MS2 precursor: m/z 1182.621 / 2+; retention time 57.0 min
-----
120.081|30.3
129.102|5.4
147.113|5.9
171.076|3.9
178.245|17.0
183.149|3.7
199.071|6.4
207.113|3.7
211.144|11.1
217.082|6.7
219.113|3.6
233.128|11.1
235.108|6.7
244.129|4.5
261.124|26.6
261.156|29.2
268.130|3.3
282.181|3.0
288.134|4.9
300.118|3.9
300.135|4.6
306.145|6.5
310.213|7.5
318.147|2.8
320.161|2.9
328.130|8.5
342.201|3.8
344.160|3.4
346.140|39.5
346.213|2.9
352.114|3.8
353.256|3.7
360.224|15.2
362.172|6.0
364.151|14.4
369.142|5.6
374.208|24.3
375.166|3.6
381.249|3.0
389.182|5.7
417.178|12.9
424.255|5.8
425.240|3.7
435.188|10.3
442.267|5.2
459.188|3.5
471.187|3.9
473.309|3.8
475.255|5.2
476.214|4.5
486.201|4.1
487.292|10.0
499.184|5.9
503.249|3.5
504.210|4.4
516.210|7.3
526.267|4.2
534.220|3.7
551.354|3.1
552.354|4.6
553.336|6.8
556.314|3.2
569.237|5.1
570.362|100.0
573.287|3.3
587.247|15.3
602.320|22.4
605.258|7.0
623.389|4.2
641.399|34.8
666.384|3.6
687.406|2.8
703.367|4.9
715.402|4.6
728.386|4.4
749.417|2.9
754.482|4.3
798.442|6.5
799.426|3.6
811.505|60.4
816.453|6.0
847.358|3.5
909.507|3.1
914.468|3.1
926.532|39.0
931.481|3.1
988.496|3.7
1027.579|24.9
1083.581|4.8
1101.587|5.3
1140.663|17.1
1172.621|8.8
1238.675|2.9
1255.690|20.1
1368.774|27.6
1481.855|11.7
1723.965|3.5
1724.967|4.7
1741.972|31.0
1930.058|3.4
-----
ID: ESFASTPYILDLTN[+0.9840]GIAPLVNK (99%)
Formula: C108H170N24O35
Intensity explained: 77%
Backbone bonds with an ion: 18 of 21
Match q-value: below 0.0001
Matched peaks:
- imm. F, 120.08
- y1-H2O, 129.10
- y1, 147.11
- int(PL-CO), 183.15
- b2-H2O, 199.07
- int(SF-CO), 207.11
- int(PL), 211.14
- b2, 217.08
- int(FA), 219.11
- int(PY-CO), 233.13
- int(SF), 235.11
- y2-NH3, 244.13
- int(PY), 261.12
- y2, 261.16
- int(IAP), 282.18
- int(SFA-H2O), 288.13
- int(SFA), 306.15
- int(PLV), 310.21
- int(ILD), 342.20
- int(TPY-H2O), 344.16
- b3-H2O, 346.14
- y3, 360.22
- int(TPY), 362.17
- b3, 364.15
- int(PYI), 374.21
- int(APLV), 381.25
- b4-H2O, 417.18
- int(PLVN), 424.26
- b4, 435.19
- y4, 473.31
- int(TPYI), 475.26
- int(PYIL), 487.29
- b5-H2O, 504.21
- y5-NH3, 553.34
- y5, 570.36
- int(PYILD), 602.32
- b6-H2O, 605.26
- y6, 641.40
- int(PYILDL), 715.40
- y7, 754.48
- y8, 811.51
- y9-NH3, 909.51
- y9, 926.53
- y10, 1027.58
- y11, 1140.66
- y12-NH3, 1238.68
- y12, 1255.69
- y13, 1368.77
- y14, 1481.86
- y16-H2O, 1723.97
- y16-H2O 13C, 1724.97
- y16, 1741.97
- y18, 1930.06

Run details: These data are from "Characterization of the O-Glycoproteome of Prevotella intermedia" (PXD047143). In terms of species, the sample is from Prevotella intermedia ATCC 25611 = DSM 20706. Recorded for this sample: strain: ATCC 25611. Proteolysis was carried out with trypsin. The measurements were made on Orbitrap Fusion Lumos.